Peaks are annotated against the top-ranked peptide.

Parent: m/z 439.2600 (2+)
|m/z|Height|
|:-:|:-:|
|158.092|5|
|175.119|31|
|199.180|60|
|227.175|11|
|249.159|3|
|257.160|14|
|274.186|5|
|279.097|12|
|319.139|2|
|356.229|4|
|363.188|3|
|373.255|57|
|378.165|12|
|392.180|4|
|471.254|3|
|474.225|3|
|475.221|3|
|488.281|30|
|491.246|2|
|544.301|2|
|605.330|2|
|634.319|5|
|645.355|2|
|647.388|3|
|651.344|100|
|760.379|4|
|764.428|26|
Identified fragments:
- y1-NH3, 158.092
- y1, 175.119
- a2, 199.180
- b2, 227.175
- y2-NH3, 257.160
- y2, 274.186
- int YD, 279.097
- y3-NH3, 356.229
- y3, 373.255
- int YDV, 378.165
- int LYD, 392.180
- y4-NH3, 471.254
- y4, 488.281
- int LYDV, 491.246
- y5-NH3, 634.319
- y5, 651.344
- y6, 764.428
Sequence: LLYDVVR
Posterior probability: 99%
Also possible: nothing close
Chemical formula: C41H68N10O11; Precursor mass error: -1.7 ppm; Share of listed intensity explained: 93%; Backbone bonds with an ion: 6 of 6; Protein: Albumin 2-like (LOC106570911, A0A1S3M7K5); Position in protein: 551-557; Organism: Salmo salar; Observed mass: 876.505 Da; Residues the ladder does not order: none

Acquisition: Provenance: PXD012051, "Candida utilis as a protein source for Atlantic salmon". Sample species: Salmo salar. Conditions of this sample: material: blood plasma. Proteins were proteolysed with trypsin. The mass spectrometer was Q Exactive.